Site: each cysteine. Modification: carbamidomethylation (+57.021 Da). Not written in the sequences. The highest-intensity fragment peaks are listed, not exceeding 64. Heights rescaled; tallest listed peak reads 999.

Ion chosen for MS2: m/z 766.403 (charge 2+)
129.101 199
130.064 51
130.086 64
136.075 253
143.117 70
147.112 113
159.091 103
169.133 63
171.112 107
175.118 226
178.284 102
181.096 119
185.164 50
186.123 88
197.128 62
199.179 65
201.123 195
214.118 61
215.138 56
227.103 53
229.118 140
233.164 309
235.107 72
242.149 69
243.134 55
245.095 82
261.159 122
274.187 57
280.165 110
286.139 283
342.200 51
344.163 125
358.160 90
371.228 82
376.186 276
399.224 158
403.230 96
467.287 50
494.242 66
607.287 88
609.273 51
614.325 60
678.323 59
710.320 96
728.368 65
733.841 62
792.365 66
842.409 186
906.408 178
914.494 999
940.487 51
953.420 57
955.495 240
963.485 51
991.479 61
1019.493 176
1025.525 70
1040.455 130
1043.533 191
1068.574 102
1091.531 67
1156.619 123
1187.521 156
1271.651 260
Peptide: FIDLEPTVVDEVR 99%
Modifications: none
Molecular formula: C69H110N16O23
Neutral mass: 1530.791 Da
Cleavage: one end was not made by the enzyme
Residues whose order the peaks leave open: F1-I2, P6-D10
Fragment matches:
* 175.118 = y1
* 233.164 = a2
* 261.159 = b2
* 274.187 = y2
* 342.200 = IDL internal
* 358.160 = DLE internal
* 376.186 = b3
* 403.230 = y3
* 914.494 = y8
* 1025.525 = y9-H2O
* 1043.533 = y9
* 1156.619 = y10
* 1271.651 = y11

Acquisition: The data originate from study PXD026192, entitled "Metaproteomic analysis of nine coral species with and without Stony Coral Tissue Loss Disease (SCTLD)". Sample conditions: organism: Meandrina meandrites; material: coral nubbin (tissue with skeleton). The peptides come from proteins digested with trypsin. What were the spectra measured on? Orbitrap Fusion Lumos.